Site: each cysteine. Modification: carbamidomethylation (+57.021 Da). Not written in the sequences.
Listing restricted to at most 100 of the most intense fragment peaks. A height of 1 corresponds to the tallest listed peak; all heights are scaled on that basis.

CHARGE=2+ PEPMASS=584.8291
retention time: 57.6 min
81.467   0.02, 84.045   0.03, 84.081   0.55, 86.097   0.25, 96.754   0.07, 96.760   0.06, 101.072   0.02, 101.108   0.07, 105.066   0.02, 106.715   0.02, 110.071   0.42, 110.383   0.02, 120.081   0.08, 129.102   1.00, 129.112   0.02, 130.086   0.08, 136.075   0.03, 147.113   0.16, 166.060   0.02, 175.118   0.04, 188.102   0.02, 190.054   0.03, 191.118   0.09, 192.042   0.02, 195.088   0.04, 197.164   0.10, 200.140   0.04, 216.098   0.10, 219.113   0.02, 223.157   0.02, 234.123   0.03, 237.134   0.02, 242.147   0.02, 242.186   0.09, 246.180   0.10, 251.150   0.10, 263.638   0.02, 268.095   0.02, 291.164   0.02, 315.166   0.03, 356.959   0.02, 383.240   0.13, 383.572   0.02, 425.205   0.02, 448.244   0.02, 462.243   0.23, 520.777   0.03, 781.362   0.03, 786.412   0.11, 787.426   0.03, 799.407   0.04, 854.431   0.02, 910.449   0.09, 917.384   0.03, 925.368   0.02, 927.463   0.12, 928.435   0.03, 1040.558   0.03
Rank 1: KIQDMAVHVK
Posterior probability: 99%
Next best: none found
Mods: none; Molecular formula: C51H89N15O14S; Monoisotopic mass: 1167.6434 Da; Mass error: +0.2 ppm; Bond coverage: 6 of 9; Neutral mass: 1167.644 Da; Residues whose order the peaks leave open: D4-V7
Peak annotations:
129.102 → y1-H2O
84.081 → imm(K-NH3)
110.071 → imm(H)
86.097 → imm(L/I)
462.243 → b8²⁺
147.113 → y1
383.240 → y3
927.463 → y8
786.412 → b7
246.180 → y2
242.186 → b2
910.449 → y8-NH3
130.086 → y1-NH3
101.108 → a1
799.407 → y7
84.045 → imm(Q-NH3)
1040.558 → y9
520.777 → y9²⁺
101.072 → imm(Q)

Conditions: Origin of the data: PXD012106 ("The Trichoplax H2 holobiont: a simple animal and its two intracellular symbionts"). The sample was prepared from Trichoplax sp. H2. Sample conditions: material: whole animals. Proteolysis: trypsin. Precursors were fragmented using HCD; instrument: Q Exactive.